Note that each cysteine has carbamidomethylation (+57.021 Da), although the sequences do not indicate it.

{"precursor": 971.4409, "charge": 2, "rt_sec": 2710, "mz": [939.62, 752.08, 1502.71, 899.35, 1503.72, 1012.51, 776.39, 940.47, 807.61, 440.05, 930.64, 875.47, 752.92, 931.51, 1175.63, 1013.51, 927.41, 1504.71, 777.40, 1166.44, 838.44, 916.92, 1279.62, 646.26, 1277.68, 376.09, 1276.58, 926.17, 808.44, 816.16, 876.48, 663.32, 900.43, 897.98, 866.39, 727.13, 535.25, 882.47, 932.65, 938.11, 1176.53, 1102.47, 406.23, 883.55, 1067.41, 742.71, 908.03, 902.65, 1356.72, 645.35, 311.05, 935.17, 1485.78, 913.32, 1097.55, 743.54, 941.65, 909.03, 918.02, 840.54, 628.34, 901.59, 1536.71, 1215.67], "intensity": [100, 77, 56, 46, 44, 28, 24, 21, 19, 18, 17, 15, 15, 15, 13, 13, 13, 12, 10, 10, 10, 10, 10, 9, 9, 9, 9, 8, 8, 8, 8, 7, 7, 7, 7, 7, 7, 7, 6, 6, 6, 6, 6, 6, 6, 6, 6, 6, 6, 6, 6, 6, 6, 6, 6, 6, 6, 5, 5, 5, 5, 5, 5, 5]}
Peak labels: 406.23 (y3 +MQK), 535.25 (y4 +E), 663.32 (y5 +Q), 776.39 (y6 +I), 875.47 (y7 +V), 1012.51 (y8 +H), 1175.63 (y9 +Y), 1276.58 (y10 +T), 1502.71 (y12 +PE), 752.08 (y12^2), 897.98 (y14^2 +YE), 311.05 (b2 +M[+15.9949]Y), 440.05 (b3 +E), 1067.41 (b8), 1166.44 (b9 +V), 1279.62 (b10 +I), 1536.71 (b12 +QE), 645.35 (y5-H2O), 646.26 (y5-NH3), 1485.78 (y12-NH3), 807.61 (y13-H2O^2), 913.32 (b7-NH3), 777.40 (y6 M+1), 876.48 (y7 M+1), 1013.51 (y8 M+1), 1176.53 (y9 M+1), 1503.72 (y12 M+1)
Call: M[+15.9949]YEPETYHVIQEMQK
Posterior probability: 99%
Not ruled out: n/a
PTMs: oxidation on M1; Calculated monoisotopic mass: 1940.8648 Da; Precursor error: +1.2 ppm; Bonds covered: 11 of 14; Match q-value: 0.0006; Protein: Phospholipid-transporting ATPase DRS2 (DRS2, P39524); Location: 1229-1243; Taxon: Saccharomyces cerevisiae; Order not shown by the fragments: P4-E5, M13-K15

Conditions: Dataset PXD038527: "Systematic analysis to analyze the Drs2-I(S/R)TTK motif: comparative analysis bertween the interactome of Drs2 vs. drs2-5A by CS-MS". The sample was obtained from Saccharomyces cerevisiae. The enzyme used for digestion was trypsin. Tandem mass spectra were obtained on LTQ Orbitrap Velos by means of CID fragmentation. MS2 resolution: low (0.5 m/z tolerance).